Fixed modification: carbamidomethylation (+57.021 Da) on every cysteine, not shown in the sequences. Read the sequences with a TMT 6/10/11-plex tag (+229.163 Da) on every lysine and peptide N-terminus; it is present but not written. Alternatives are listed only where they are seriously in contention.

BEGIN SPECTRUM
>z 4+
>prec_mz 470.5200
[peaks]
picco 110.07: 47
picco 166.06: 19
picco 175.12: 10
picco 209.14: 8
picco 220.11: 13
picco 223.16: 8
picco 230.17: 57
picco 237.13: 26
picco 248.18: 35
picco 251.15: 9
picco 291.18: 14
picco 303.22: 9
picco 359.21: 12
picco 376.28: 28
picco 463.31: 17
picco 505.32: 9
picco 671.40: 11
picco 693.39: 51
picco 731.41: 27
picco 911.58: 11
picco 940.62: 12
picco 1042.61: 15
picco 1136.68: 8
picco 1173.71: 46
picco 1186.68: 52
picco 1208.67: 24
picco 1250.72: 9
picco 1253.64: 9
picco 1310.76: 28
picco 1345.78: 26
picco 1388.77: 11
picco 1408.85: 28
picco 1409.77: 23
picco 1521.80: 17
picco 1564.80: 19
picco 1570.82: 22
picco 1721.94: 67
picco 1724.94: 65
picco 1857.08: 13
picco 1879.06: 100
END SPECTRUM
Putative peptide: no peptide assigned
Observed mass: 1878.051 Da

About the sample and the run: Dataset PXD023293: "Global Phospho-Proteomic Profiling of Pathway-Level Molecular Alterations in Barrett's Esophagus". Taxonomy: Homo sapiens. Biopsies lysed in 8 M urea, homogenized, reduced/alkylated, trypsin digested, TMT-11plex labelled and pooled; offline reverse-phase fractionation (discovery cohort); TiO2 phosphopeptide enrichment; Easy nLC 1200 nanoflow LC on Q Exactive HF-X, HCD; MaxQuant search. Experimental condition: material: esophageal biopsy; multiplexed: Barrett's esophagus, paired adjacent normal and non-Barrett's control biopsies. The proteins were cleaved with trypsin. Acquisition instrument: Q Exactive HF-X. Fragments with a clear isotope pattern were recalculated as singly charged ions.